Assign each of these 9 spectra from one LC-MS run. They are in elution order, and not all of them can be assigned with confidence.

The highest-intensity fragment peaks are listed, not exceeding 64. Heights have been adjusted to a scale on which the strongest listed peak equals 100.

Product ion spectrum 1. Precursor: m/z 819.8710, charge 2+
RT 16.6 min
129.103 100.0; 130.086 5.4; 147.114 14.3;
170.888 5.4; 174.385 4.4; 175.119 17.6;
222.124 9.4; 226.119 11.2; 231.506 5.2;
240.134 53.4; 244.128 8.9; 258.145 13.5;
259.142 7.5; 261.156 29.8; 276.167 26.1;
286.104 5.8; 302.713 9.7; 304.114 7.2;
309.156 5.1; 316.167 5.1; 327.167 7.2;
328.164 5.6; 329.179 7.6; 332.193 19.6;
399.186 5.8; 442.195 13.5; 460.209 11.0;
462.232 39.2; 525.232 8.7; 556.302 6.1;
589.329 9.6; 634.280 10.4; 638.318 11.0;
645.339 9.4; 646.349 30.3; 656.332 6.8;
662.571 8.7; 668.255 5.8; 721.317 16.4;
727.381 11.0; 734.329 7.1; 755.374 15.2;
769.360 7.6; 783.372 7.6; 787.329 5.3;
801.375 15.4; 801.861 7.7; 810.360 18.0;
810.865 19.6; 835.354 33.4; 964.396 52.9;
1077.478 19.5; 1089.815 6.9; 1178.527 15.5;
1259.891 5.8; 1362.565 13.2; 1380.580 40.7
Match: EKSDTIENSGDGETR as its M+1 isotope
P(correct): 0.99
Alternatives: none
Chemical formula: C63H104N20O31
Identified fragments: 175.119 y1 | 240.134 b2-H2O | 258.145 b2 | 259.142 y2-NH3 | 276.167 y2 | 286.104 internal SDT-H2O | 304.114 internal SDT | 327.167 b3-H2O | 442.195 b4-H2O | 460.209 b4 | 462.232 y4 | 634.280 y6 | 656.332 b6-H2O | 721.317 y7 | 810.360 parent-H2O++ | 810.865 parent-H2O++ iso1 | 835.354 y8 | 964.396 y9 | 1077.478 y10 | 1178.527 y11 | 1362.565 b13 | 1380.580 y13

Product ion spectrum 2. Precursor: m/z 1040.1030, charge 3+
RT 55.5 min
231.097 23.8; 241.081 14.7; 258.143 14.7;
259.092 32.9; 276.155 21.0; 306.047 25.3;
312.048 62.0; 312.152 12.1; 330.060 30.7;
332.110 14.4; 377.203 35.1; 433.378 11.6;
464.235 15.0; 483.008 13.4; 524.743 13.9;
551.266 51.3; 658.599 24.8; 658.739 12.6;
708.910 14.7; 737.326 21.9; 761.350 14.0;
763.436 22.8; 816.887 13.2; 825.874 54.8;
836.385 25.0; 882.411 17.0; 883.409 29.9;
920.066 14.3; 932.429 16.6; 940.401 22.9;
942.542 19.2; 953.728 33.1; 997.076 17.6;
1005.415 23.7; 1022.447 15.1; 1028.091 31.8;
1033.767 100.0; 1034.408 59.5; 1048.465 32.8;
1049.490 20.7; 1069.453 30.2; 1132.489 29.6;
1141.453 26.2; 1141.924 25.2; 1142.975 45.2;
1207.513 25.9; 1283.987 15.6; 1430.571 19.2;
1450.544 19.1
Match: EETDDDKFEENDERESTPDVADSSTEK as its M+1 isotope
P(correct): 0.99
Alternatives: none
Chemical formula: C124H189N33O61
Identified fragments: 231.097 a2 | 241.081 b2-H2O | 258.143 y2-H2O | 259.092 b2 | 276.155 y2 | 312.152 internal PDV | 332.110 internal TDD | 377.203 y3 | 464.235 y4 | 524.743 y10++ | 551.266 y5 | 737.326 y7 | 761.350 y14++ | 816.887 y15-H2O++ | 825.874 y15++ | 836.385 y8 | 940.401 y17++ | 953.728 y25+++ | 1033.767 parent-H2O+++ | 1048.465 y10 | 1069.453 y19++ | 1132.489 y11-NH3 | 1141.453 b19++ | 1142.975 y20++ | 1283.987 b22++

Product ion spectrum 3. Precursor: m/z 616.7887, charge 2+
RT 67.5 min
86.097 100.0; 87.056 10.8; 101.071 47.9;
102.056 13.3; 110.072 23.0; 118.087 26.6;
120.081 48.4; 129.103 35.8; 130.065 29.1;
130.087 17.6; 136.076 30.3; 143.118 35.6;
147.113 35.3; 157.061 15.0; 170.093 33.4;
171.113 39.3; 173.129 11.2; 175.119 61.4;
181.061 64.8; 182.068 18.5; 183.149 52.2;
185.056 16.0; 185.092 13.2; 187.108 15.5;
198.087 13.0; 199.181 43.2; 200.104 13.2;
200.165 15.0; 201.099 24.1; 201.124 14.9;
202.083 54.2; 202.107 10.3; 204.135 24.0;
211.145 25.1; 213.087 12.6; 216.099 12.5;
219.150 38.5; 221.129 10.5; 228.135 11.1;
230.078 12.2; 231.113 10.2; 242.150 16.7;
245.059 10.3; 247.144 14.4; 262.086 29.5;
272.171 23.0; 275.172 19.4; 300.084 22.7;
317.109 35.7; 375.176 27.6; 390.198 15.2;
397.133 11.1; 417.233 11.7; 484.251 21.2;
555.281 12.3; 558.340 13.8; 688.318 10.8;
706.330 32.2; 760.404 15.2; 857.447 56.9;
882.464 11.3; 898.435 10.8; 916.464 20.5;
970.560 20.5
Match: SNDPIAQNW[+31.9898]R
P(correct): 0.35
Alternatives: none
Identified fragments: 86.097 L/I immonium | 87.056 N immonium | 101.071 Q immonium | 175.119 y1 | 185.056 b2-NH3 | 202.083 b2 | 300.084 b3-NH3 | 317.109 b3 | 375.176 y2-H2O | 397.133 b4-NH3 | 706.330 y5 | 916.464 y7

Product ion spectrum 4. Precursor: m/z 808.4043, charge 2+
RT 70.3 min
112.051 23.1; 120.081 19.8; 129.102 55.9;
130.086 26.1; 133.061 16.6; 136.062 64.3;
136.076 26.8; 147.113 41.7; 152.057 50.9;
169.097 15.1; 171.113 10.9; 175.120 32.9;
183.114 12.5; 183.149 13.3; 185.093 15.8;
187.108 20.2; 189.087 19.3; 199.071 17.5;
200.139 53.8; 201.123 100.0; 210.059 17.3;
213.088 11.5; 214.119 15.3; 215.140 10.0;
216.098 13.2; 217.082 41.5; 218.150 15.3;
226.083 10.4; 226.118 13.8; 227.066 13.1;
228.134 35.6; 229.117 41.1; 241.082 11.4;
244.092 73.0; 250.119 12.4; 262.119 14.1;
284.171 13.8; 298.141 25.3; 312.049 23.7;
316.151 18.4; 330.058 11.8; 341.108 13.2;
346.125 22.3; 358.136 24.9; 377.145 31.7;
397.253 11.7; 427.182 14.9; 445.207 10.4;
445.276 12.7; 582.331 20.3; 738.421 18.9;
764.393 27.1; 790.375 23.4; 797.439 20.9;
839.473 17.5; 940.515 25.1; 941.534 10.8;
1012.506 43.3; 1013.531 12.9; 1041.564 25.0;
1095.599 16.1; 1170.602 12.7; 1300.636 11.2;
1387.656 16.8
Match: NLSTGEESSLAELHK as its M+1 isotope
P(correct): 0.90
Alternatives: N[+0.9840]LSTGEESSLAELHK [0.05]
Chemical formula: C67H111N19O27
Identified fragments under the best match: 129.102 y1-H2O | 130.086 y1-NH3 | 147.113 y1 | 200.139 a2 | 228.134 b2 | 284.171 y2 | 298.141 b3-NH3 | 397.253 y3 | 797.439 y7 | 1013.531 y9 | 1300.636 y12 | 1387.656 y13

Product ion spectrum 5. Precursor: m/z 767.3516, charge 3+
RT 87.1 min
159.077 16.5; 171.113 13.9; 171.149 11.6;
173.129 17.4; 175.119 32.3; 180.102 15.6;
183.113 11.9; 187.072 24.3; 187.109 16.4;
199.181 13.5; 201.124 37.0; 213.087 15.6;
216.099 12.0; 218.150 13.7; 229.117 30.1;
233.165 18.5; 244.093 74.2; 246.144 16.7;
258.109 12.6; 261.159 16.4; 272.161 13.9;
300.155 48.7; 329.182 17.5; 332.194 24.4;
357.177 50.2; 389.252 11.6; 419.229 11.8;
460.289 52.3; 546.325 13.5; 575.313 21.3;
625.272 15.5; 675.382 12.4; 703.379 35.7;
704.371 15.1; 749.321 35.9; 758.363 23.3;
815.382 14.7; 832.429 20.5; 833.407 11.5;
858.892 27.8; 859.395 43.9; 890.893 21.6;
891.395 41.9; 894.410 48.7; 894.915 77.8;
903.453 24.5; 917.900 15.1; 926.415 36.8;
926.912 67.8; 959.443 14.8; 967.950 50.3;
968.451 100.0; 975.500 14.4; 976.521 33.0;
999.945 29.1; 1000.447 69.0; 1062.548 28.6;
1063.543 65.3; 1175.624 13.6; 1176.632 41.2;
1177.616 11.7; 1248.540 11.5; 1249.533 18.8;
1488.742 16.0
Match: ADIFASDRENEM[+15.9949]AEQDALTR as its M+2 isotope
P(correct): 0.90
Alternatives: ADIFASDREN[+0.9840]EM[+15.9949]AEQDALTR as its M+1 isotope [0.05]
Chemical formula: C93H148N28O38S
Identified fragments under the best match: 159.077 a2 | 175.119 y1 | 187.072 b2 | 272.161 a3 | 300.155 b3 | 332.194 internal IFA | 389.252 y3 | 419.229 internal IFAS | 460.289 y4 | 575.313 y5 | 703.379 y6 | 815.382 y7-NH3 | 858.892 y15-CH4SO++ | 859.395 b8-NH3 | 890.893 y15++ | 891.395 y15++ iso1 | 894.410 y16-CH4SO++ | 894.915 y16-CH4SO++ iso1 | 903.453 y8 | 917.900 y16-NH3++ | 926.415 y16++ | 926.912 y16++ iso1 | 967.950 y17-CH4SO++ | 968.451 y17-CH4SO++ iso1 | 999.945 y17++ | 1000.447 y17++ iso1 | 1248.540 b11 | 1249.533 b11 iso1

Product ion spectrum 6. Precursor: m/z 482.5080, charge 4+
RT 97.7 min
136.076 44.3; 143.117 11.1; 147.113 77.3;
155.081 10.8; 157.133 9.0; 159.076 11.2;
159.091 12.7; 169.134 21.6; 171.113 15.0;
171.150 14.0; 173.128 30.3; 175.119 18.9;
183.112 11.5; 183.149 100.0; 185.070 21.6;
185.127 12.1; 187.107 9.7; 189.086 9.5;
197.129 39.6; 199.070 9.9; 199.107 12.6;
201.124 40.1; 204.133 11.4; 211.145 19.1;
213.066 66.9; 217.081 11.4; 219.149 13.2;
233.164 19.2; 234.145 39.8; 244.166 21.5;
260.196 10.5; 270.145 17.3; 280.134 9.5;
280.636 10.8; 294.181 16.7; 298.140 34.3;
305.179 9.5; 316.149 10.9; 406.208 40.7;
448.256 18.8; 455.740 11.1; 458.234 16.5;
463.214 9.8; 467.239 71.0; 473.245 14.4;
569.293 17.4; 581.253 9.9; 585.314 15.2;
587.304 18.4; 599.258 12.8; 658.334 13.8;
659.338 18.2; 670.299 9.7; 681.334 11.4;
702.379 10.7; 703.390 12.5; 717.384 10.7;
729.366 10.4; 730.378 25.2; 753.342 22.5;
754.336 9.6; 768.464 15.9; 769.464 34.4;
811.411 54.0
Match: KIEESLDTVVPEHGPFK as its M+2 isotope
P(correct): 0.90
Alternatives: none
Chemical formula: C87H137N21O28
Identified fragments: 147.113 y1 | 294.181 y2 | 298.140 internal SLD-H2O | 316.149 internal SLD | 406.208 y7++ | 448.256 y4 | 455.740 y8++ | 569.293 b5-H2O | 585.314 y5 | 587.304 b5 | 730.378 b13-H2O++ | 811.411 y7

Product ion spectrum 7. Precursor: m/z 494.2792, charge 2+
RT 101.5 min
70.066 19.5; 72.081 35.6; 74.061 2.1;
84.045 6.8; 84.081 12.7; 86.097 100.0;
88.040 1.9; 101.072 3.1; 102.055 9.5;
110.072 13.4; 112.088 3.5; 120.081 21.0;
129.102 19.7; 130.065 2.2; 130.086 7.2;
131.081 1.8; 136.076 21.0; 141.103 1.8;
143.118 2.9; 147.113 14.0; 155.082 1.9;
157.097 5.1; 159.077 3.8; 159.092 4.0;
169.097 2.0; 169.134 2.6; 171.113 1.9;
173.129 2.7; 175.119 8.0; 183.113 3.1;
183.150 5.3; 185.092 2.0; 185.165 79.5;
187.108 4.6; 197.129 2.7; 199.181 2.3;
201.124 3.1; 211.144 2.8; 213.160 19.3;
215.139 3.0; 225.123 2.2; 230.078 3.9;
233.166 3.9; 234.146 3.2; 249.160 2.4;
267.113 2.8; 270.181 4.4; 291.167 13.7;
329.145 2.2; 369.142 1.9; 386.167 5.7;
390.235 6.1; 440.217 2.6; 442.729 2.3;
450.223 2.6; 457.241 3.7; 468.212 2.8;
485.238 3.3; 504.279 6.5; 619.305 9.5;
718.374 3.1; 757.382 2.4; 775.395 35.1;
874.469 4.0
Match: LVGVDNVGSK
P(correct): 0.99
Alternatives: none
Chemical formula: C42H74N12O15
Identified fragments: 72.081 V immonium | 84.081 K-NH3 immonium | 86.097 L/I immonium | 88.040 D immonium | 129.102 y1-H2O | 130.086 y1-NH3 | 147.113 y1 | 157.097 internal VG | 185.165 a2 | 213.160 b2 | 230.078 internal DN | 234.146 y2 | 270.181 b3 | 291.167 y3 | 329.145 internal VDN | 386.167 internal GVDN | 390.235 y4 | 504.279 y5 | 619.305 y6 | 718.374 y7 | 757.382 y8-H2O | 775.395 y8 | 874.469 y9

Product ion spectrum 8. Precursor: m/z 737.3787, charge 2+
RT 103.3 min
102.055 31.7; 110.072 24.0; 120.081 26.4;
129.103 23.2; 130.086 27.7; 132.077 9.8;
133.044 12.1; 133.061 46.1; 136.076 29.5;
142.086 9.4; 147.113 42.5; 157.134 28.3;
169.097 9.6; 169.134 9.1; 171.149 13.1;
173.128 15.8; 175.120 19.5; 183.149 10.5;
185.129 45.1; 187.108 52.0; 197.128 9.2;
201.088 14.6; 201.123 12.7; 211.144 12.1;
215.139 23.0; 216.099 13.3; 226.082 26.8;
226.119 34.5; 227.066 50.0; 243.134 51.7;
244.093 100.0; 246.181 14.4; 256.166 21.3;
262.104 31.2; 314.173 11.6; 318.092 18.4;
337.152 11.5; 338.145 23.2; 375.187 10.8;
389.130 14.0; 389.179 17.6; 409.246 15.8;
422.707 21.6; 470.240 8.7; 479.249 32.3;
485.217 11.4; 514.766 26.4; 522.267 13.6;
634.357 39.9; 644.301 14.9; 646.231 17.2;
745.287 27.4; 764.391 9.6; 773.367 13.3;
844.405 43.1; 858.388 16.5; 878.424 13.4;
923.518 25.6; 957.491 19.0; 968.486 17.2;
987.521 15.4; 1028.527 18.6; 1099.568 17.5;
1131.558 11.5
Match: TVK[+58.0055]EQEALAALEN
P(correct): 0.70
Alternatives: none
Identified fragments: 102.055 E immonium | 133.061 y1 | 173.128 a2 | 201.123 b2 | 244.093 y2-H2O | 256.166 internal ALA | 262.104 y2 | 314.173 internal EAL | 375.187 y3 | 422.707 b7++ | 470.240 b8-H2O++ | 479.249 b8++ | 514.766 b9++ | 773.367 b6 | 844.405 b7 | 957.491 b8 | 1028.527 b9 | 1099.568 b10

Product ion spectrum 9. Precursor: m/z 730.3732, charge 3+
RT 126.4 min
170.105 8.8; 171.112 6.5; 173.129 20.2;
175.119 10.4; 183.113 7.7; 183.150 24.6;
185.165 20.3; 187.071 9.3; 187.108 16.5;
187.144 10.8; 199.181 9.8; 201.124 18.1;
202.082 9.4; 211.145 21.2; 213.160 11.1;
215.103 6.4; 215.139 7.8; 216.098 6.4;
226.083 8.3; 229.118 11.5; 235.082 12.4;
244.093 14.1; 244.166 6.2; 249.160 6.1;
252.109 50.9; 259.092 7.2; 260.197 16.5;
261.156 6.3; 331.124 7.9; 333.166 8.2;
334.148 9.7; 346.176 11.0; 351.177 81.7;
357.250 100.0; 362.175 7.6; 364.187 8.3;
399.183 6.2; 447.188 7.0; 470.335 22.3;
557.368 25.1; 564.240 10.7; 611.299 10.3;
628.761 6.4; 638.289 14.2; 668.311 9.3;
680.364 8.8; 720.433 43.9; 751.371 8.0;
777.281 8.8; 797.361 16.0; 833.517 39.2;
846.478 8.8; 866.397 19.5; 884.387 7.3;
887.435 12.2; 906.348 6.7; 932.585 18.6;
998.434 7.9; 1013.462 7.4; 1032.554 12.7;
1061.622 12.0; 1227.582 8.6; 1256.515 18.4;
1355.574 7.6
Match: NHVPYGESNEEVLYSLPIK as its M+1 isotope
P(correct): 0.99
Alternatives: none
Chemical formula: C99H150N24O32
Identified fragments: 173.129 internal SL-CO | 183.113 internal SL-H2O | 183.150 internal LP-CO | 185.165 internal VL-CO | 187.071 internal GE | 201.124 internal SL | 202.082 internal SN | 211.145 internal LP | 213.160 internal VL | 216.098 internal NE-CO | 226.083 internal NE-H2O | 229.118 internal EV | 235.082 b2-NH3 | 244.093 internal NE | 252.109 b2 | 259.092 internal EE | 260.197 y2 | 331.124 internal ESN | 333.166 b3-H2O | 334.148 b3-NH3 | 346.176 internal LYS-H2O | 351.177 b3 | 357.250 y3 | 364.187 internal LYS | 399.183 b7++ | 447.188 internal PYGE | 470.335 y4 | 557.368 y5 | 564.240 b10++ | 611.299 b5 | 628.761 b11++ | 668.311 b6 | 720.433 y6 | 797.361 b7 | 833.517 y7 | 884.387 b8 | 932.585 y8 | 998.434 b9 | 1061.622 y9 | 1256.515 b11 | 1355.574 b12

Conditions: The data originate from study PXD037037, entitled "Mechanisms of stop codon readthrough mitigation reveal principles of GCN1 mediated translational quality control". The study's record names Caenorhabditis elegans and Homo sapiens. Proteolysis: trypsin. Measured on Q Exactive HF (HCD).